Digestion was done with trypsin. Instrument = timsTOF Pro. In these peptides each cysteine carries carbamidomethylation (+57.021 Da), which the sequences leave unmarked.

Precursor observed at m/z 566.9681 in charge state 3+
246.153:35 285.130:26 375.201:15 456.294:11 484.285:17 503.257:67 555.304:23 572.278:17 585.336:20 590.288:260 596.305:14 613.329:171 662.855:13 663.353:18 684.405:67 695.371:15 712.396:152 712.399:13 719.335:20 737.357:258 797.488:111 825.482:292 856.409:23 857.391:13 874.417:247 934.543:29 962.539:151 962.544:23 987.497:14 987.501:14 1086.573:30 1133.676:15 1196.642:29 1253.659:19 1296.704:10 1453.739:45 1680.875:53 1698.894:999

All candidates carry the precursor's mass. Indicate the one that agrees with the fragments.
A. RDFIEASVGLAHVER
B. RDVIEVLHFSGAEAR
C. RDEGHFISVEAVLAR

Candidate B.

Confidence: 0.99
Fragment matches: y(2)+ (246.153); y(3)+ (375.201); a(4)+ (456.294); b(4)+ (484.285); y(5)+ (503.257); b(9)++ (555.304); y(6)-H2O+ (572.278); a(5)+ (585.336); y(6)+ (590.288); b(5)-NH3+ (596.305); b(5)+ (613.329); b(12)++ (662.855); b(12)++ isotope (663.353); a(6)+ (684.405); b(6)-NH3+ (695.371); b(6)+ (712.399); y(7)+ (737.357); a(7)+ (797.488); b(7)+ (825.482); y(8)-H2O+ (856.409); y(8)-NH3+ (857.391); y(8)+ (874.417); a(8)+ (934.543); b(8)+ (962.544); y(9)+ (987.501); y(10)+ (1086.573); b(10)+ (1196.642); b(11)+ (1253.659); b(13)+ (1453.739); precursor+ (1698.894)